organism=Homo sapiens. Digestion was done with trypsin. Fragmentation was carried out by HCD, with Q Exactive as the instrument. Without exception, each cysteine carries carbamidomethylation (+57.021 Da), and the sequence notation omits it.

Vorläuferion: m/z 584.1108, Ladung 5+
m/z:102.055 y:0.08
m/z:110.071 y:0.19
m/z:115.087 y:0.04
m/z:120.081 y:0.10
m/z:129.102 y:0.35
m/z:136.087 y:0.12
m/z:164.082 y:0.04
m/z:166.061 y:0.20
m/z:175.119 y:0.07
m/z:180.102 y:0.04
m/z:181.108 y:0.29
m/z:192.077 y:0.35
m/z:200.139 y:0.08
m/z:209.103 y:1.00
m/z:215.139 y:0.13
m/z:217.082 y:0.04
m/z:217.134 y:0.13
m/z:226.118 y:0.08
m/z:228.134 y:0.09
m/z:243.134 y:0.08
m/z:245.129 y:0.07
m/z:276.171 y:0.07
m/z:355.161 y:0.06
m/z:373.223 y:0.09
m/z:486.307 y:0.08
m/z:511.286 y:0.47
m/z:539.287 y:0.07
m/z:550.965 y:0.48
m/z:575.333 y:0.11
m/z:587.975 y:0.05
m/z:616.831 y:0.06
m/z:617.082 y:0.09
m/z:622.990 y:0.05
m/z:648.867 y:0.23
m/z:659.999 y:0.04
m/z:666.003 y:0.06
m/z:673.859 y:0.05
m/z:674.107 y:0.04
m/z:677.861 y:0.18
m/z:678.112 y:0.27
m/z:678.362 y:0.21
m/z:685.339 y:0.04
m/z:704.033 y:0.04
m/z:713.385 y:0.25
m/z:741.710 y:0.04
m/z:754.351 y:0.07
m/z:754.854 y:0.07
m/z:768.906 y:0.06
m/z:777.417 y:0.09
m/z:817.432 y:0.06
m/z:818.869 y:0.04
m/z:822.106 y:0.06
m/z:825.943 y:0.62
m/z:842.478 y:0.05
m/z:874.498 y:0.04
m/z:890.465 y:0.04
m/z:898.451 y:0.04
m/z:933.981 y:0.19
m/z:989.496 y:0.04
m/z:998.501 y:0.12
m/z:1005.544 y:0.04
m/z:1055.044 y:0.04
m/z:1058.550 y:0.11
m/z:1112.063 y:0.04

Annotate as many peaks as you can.
175.12 is y1, 511.29 is y9++, 575.33 is y10++, 648.87 is y11++, 713.39 is y12++, 777.42 is y13++, 825.94 is y14++, 550.97 is y14+++, 890.47 is y15++, 933.98 is y16++, 622.99 is y16+++, 998.50 is y17++, 666.00 is y17+++, 1055.04 is y18++, 1112.06 is y19++, 741.71 is y19+++, 822.11 is y21+++, 209.10 is b2, 768.91 is y13-NH3++, 817.43 is y14-NH3++, 989.50 is y17-H2O++, 181.11 is a2, 200.14 is IN-CO internal, 215.14 is LE-CO internal, 217.08 is ES internal, 217.13 is PF-CO internal, 226.12 is PQ internal, 228.13 is IN internal, 243.13 is LE internal, 245.13 is PF internal, 276.17 is FK internal, 355.16 is EPQ internal, 373.22 is PFK internal, 486.31 is PFKI internal, 102.06 is immonium E, 110.07 is immonium H, 120.08 is immonium F

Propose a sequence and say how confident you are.
AHPFKINLESEPQEFKPIGTAHNRR
Confidence in the match: confident